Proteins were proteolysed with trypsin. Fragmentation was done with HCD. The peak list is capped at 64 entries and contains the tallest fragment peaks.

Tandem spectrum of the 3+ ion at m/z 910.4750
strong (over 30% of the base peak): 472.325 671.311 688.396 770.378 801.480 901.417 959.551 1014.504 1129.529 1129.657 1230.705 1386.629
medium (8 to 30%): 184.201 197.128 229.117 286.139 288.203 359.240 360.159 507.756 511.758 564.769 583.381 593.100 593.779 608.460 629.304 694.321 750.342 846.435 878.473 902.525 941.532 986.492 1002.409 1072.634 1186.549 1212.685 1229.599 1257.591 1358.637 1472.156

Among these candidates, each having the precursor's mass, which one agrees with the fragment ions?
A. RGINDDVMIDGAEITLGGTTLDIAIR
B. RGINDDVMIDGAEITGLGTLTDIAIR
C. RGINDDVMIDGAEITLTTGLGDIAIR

Which one? B, RGINDDVMIDGAEITGLGTLTDIAIR. Matches among the b and y ions: 19 for A, 21 for B and 16 for C.

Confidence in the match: firm
Labelled peaks:
| m/z | ion |
|---|---|
| 229.12 | int ID |
| 286.14 | int IDG |
| 288.20 | y2 |
| 359.24 | y3 |
| 360.16 | int MID |
| 472.33 | y4 |
| 507.76 | b9²⁺ |
| 593.78 | b11²⁺ |
| 629.30 | b12²⁺ |
| 671.31 | b6 |
| 688.40 | y6 |
| 770.38 | b7 |
| 801.48 | y7 |
| 901.42 | b8 |
| 902.53 | y8 |
| 941.53 | y9-H2O |
| 959.55 | y9 |
| 1014.50 | b9 |
| 1072.63 | y10 |
| 1129.53 | b10 |
| 1129.66 | y11 |
| 1186.55 | b11 |
| 1212.69 | y12-H2O |
| 1229.60 | a12 |
| 1230.71 | y12 |
| 1257.59 | b12 |
| 1358.64 | a13 |
| 1386.63 | b13 |